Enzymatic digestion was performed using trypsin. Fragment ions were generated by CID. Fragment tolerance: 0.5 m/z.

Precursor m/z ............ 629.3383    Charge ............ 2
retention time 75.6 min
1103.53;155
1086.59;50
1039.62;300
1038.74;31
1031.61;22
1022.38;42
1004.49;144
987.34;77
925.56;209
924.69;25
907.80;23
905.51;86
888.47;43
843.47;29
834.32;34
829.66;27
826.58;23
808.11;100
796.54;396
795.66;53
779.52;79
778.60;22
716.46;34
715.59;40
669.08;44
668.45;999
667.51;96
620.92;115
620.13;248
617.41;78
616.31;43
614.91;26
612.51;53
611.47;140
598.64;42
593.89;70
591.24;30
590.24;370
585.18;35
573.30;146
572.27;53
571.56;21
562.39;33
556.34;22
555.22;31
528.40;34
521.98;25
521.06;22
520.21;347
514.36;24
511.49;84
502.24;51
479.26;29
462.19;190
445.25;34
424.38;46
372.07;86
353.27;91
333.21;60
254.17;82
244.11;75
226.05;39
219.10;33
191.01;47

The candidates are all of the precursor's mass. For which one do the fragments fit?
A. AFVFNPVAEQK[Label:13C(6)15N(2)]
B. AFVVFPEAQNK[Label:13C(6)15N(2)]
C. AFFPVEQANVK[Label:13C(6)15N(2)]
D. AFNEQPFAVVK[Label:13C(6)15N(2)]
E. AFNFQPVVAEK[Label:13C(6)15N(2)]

Answer: D

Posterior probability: 99%
Fragment annotation: b2 = 219.10, y2 = 254.17, b3 = 333.21, y3 = 353.27, y4 = 424.38, b4-NH3 = 445.25, b4 = 462.19, y9-H2O++ = 511.49, y9++ = 520.21, b5-H2O = 572.27, b5-NH3 = 573.30, b5 = 590.24, b5 iso1 = 591.24, y10++ = 593.89, prec-H2O++ = 620.13, y6 = 668.45, y7-NH3 = 779.52, y7 = 796.54, b7 = 834.32, b8-NH3 = 888.47, b8 = 905.51, y8 = 925.56, b9 = 1004.49, y9 = 1039.62, b10-NH3 = 1086.59, b10 = 1103.53